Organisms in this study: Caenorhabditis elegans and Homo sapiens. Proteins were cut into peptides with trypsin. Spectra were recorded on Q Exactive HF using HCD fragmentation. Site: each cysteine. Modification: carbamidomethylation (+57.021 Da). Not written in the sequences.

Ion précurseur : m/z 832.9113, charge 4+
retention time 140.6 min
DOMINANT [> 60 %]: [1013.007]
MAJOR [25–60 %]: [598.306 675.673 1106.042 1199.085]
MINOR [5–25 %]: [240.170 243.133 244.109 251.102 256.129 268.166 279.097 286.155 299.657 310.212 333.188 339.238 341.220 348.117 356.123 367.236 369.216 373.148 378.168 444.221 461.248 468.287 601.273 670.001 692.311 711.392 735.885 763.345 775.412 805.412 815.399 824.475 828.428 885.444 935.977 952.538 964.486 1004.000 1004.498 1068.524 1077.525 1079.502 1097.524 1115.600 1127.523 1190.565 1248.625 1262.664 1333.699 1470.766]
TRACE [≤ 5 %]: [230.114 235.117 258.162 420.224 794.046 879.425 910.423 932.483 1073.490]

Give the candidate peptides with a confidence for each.
- VDYSTGPIVWGEPGTNGQHAFYQLIHQGTR 99%

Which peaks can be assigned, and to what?
333.188: y3+ +GTR | 461.248: y4+ +Q | 598.306: y5+ +H | 299.657: y5++ | 711.392: y6+ +I | 824.475: y7+ +L | 952.538: y8+ +Q | 1115.600: y9+ +Y | 1262.664: y10+ +F | 1333.699: y11+ +A | 1470.766: y12+ +H | 735.885: y12++ | 828.428: y14++ +GQ | 885.444: y15++ +N | 935.977: y16++ +T | 964.486: y17++ +G | 1013.007: y18++ +P | 675.673: y18+++ | 1077.525: y19++ +E | 1106.042: y20++ +G | 1199.085: y21++ +W | 1248.625: y22++ +V | 378.168: b3+ +VDY | 932.483: b9+ | 444.221: y4-NH3+ | 1004.000: y18-H2O++ | 1004.498: y18-NH3++ | 1068.524: y19-H2O++ | 1097.524: y20-NH3++ | 1190.565: y21-NH3++ | 815.399: b8-H2O+ | 244.109: internal WG | 251.102: internal YS | 256.129: internal TGP | 258.162: internal VW-CO | 268.166: internal GPI | 279.097: internal DY | 286.155: internal VW | 310.212: internal PIV | 367.236: internal GPIV | 369.216: internal TGPI

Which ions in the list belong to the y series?
y3, y4, y5, y6, y7, y8, y9, y10, y11, y12, y14, y15, y16, y17, y18, y19, y20, y21 and y22.

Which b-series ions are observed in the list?
b3 and b9.

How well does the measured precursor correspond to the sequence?
Theoretical m/z = 832.9088, thus error = +3.0 ppm.